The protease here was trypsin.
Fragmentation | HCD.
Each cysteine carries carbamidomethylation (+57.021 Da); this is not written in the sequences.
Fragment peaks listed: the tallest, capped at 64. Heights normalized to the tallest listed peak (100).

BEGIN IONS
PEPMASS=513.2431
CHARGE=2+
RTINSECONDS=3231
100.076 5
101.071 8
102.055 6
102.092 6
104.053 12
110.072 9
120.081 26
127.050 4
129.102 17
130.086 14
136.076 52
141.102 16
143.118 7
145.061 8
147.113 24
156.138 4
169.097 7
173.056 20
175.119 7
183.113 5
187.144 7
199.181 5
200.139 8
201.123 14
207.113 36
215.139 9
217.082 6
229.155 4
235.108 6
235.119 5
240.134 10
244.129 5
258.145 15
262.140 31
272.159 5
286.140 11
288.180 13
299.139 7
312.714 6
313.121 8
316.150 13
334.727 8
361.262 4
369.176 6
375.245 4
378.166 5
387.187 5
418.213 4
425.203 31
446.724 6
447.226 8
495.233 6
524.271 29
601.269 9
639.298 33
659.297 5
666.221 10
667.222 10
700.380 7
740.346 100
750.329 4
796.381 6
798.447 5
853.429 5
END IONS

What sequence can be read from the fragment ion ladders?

The precursor ion (m/z 513.2431, charge 2+) has a neutral mass of 1024.472 Da.

y series, C-terminal residue first, counted from water plus a proton (19.018):
y1 147.113: +128.095 = K
y2 262.140: +115.027 = a mass that would fit D
y3 425.203: +163.063 = Y
y4 524.271: +99.068 = V
y5 639.298: +115.027 = D
y6 740.346: +101.048 = T
y7 853.429: +113.083 = L/I
MH+ - last y ion: 172.05 = a gap that fits D + G (order open)

b series | from N-terminus | start H+ (1.007):
b2 173.056: +172.049 = a gap that fits D + G (order open)
b3 286.140: +113.084 = L/I
b4 387.187: +101.047 = T

So far the sequence reads <gap 172.049>LTDVY<gap 115.027>K, with masses in place of the unread parts. I and L are not distinguished.

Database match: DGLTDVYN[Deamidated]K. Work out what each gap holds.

172.049 Da is DG, whose residues add up to 172.048.
115.027 Da is N[Deamidated], whose residues add up to 115.027.
Calculated mass 1024.471 Da; observed 1024.472 Da.

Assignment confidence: very high
Peaks accounted for: y1 (147.113) | y2 (262.140) | y3 (425.203) | y4 (524.271) | y5 (639.298) | y6 (740.346) | y7 (853.429) | b2 (173.056) | b3 (286.140) | b4 (387.187) | y1-H2O (129.102) | y1-NH3 (130.086) | y2-H2O (244.129) | y7-H2O 2+ (418.213) | y8-H2O 2+ (446.724) | b4-H2O (369.176) | a2 (145.061) | a3 (258.145) | int. LT-CO (187.144) | int. LT (215.139) | int. TD (217.082) | int. GLT (272.159) | int. TDV (316.150) | int. DVY (378.166) | immonium Y (136.076)